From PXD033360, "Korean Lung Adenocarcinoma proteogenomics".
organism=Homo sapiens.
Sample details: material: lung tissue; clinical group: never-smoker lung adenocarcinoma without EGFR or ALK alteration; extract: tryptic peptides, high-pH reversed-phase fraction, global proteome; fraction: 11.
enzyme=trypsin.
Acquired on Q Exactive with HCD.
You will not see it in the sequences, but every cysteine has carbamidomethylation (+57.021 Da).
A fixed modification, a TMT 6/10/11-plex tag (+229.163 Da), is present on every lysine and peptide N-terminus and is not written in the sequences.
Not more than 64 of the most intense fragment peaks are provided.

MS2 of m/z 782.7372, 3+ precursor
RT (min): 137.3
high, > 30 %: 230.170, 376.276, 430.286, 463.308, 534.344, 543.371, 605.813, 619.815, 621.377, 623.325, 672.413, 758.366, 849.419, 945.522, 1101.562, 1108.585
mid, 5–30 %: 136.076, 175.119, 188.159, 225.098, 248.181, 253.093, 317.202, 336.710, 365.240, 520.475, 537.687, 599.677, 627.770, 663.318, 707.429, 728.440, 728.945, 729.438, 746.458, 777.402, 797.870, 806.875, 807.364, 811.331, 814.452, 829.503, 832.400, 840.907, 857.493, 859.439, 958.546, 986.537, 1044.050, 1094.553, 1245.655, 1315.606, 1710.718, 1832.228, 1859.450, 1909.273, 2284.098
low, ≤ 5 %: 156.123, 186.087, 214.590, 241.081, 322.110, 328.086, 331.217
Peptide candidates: {"SLLEGQEDHYNN(-nh3)LSASK": "75%"}
Measured neutral mass: 2345.190 Da
Explained peaks: imm. Y 136.076, int GQ 186.087, int DH-CO 225.098, intact tag 230.170, int DH 253.093, b1+ 317.202, y1+ 376.276, b2+ 430.286, y2+ 463.308, y3+ 534.344, b3+ 543.371, b9++ 619.815, y4+ 621.377, y9++ 623.325, b4+ 672.413, b5+ 729.438, b11++ 758.366, b12-H2O++ 797.870, b12++ 806.875, y6-NH3+ 814.452, a6+ 829.503, b6+ 857.493, y7+ 945.522, a7+ 958.546, b7+ 986.537, b8+ 1101.562, y8+ 1108.585